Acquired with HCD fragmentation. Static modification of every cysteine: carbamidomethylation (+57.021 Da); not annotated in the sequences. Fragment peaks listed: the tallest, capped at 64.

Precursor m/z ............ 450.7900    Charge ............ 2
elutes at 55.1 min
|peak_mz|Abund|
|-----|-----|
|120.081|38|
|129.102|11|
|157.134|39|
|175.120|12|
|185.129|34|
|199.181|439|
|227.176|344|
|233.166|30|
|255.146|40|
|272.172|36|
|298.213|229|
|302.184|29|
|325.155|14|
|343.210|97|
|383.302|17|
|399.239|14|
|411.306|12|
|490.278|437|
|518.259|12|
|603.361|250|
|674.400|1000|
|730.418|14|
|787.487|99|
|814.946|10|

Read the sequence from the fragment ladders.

The precursor has m/z 450.7900 and charge 2+, which gives a neutral mass of 899.565 Da.

y series, C-terminal end first, starting from the mass of water plus a proton (19.018):
y1 175.120: +156.102 = R
y2 272.172: +97.052 = P
y3 343.210: +71.038 = A
y4 490.278: +147.068 = F
y5 603.361: +113.083 = L/I
y6 674.400: +71.039 = A
y7 787.487: +113.087 = L/I
Last y ion to whole peptide (MH+): 113.09 = L/I

b series, N-terminal end first, starting from the mass of a proton (1.007):
b2 227.176: +226.169 = possibly L/I + L/I
b3 298.213: +71.037 = A

We match the spectrum to LLALFAPR, calculated mass 899.559 Da. Telling L from I takes more than these masses.

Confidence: 90%
What each peak is: y1 = 175.120; y2 = 272.172; y3 = 343.210; y4 = 490.278; y5 = 603.361; y5 2+ = 302.184; y6 = 674.400; y7 = 787.487; b2 = 227.176; b3 = 298.213; y2-NH3 = 255.146; a2 = 199.181; LA-CO internal = 157.134; LA internal = 185.129; imm. F = 120.081